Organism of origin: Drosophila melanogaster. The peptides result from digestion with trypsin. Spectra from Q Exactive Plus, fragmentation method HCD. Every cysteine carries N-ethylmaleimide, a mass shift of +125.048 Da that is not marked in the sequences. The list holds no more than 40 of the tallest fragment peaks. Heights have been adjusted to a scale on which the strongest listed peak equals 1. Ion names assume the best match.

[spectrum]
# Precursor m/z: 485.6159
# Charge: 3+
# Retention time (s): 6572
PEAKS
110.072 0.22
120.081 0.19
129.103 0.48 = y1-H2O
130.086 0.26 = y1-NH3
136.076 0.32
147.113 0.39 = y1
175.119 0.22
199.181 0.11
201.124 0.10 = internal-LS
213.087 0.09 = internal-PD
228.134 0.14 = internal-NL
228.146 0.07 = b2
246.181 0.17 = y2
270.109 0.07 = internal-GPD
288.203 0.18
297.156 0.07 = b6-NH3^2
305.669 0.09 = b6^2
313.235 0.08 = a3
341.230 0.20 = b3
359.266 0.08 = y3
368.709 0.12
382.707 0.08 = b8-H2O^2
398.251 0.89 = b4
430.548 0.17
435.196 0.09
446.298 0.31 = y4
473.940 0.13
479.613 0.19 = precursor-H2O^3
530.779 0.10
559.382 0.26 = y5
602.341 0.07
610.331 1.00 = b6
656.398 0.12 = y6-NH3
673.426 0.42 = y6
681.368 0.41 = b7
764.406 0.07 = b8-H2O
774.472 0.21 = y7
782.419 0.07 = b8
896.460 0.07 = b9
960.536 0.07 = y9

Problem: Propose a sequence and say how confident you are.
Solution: RALGPDATNLSLVK
Estimated confidence: 99%
Runners-up: none found

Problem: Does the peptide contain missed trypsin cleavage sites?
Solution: Missed cleavage count: 1; located after R1.

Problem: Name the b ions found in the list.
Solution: b2, b3, b4, b6, b7, b8 and b9.

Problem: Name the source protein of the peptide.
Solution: Fatty acid synthase (FASN1, B7Z001), residues 913 to 926; it is shared, with other genes numbering 1.

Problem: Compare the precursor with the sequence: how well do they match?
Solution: Against the calculated m/z of 485.6157, the error is +0.4 ppm.